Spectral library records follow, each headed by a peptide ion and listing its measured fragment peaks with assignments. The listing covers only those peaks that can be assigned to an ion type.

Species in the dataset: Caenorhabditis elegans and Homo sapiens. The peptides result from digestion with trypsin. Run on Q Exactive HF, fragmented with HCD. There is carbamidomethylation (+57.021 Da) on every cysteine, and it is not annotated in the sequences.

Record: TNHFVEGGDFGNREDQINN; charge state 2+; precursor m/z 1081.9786
353.157 : 100 [b(3)]; 500.224 : 52 [b(4)]; 1564.666 : 40 [y(14)]; 1663.727 : 34 [y(15)]; 1435.619 : 32 [y(13)]; 1810.805 : 31 [y(16)]; 1206.563 : 29 [y(10)]; 599.294 : 27 [b(5)]; 285.135 : 25 [int(HF)]; 1547.628 : 22 [y(14)-NH3]
335.147 : 22 [b(3)-H2O]; 1646.683 : 19 [y(15)-NH3]; 1418.587 : 18 [y(13)-NH3]; 1189.517 : 18 [y(10)-NH3]; 1793.769 : 17 [y(16)-NH3]; 902.378 : 16 [b(16)++]; 728.332 : 16 [b(6)]; 472.231 : 15 [a(4)]; 336.131 : 15 [b(3)-NH3]; 1073.472 : 14 [parent-NH3++]
483.199 : 13 [b(4)-NH3]; 965.917 : 12 [y(17)-NH3++]; 247.104 : 11 [y(2)]; 482.214 : 11 [b(4)-H2O]; 582.269 : 10 [b(5)-NH3]; 974.417 : 10 [y(17)++]; 1042.467 : 10 [y(9)-NH3]; 957.395 : 10 [b(9)]; 1546.626 : 10 [y(14)-H2O]; 1059.483 : 9 [y(9)]
1378.600 : 8 [y(12)]; 216.097 : 8 [b(2)]; 513.243 : 7 [int(HFVE)]; 958.938 : 7 [b(17)++]; 384.201 : 7 [int(HFV)]; 1002.447 : 7 [y(8)]; 230.077 : 7 [y(2)-NH3]; 257.140 : 6 [int(HF-CO)]; 399.178 : 6 [int(NHF)]
Assignment confidence: confident, 98%